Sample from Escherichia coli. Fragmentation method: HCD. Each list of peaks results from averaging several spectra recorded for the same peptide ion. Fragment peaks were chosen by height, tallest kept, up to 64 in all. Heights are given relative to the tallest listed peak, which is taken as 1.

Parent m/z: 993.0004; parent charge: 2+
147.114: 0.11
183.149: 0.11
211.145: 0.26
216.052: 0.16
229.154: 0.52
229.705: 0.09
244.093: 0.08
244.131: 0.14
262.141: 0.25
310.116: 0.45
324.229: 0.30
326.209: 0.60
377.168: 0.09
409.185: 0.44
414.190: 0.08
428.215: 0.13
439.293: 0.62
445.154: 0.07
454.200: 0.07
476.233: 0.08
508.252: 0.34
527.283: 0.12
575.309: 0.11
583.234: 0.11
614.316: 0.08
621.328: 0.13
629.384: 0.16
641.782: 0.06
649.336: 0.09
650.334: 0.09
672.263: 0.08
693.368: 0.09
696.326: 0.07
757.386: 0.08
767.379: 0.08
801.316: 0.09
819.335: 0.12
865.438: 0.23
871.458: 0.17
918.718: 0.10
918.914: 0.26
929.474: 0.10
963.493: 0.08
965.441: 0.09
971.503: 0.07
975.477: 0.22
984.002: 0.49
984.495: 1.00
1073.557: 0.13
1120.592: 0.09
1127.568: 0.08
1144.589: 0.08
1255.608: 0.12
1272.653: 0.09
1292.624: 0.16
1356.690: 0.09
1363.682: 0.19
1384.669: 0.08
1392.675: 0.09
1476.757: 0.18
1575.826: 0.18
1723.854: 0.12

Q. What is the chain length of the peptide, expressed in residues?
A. 18 residues long.

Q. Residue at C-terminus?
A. K = lysine.

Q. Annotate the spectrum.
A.
147.114: y(1) +K
262.141: y(2) +D
377.168: y(3) +D
476.233: y(4) +V
575.309: y(5) +V
1073.557: y(10)
1144.589: y(11) +A
1272.653: y(12) +Q
693.368: y(13)^2+ +L
757.386: y(14)^2+ +Q
871.458: y(16)^2+ +LD
244.093: b(2) +QD
1723.854: b(16)
244.131: y(2)-H2O
1127.568: y(11)-NH3
1255.608: y(12)-NH3
454.200: b(4)-H2O
583.234: b(5)-NH3
696.326: b(6)-NH3
1392.675: b(13)-H2O
984.002: parent-H2O^2+
984.495: parent-NH3^2+

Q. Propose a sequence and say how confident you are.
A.
- QDLDQLQAGARVDVVDDK, 0.99

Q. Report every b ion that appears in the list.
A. b2 and b16.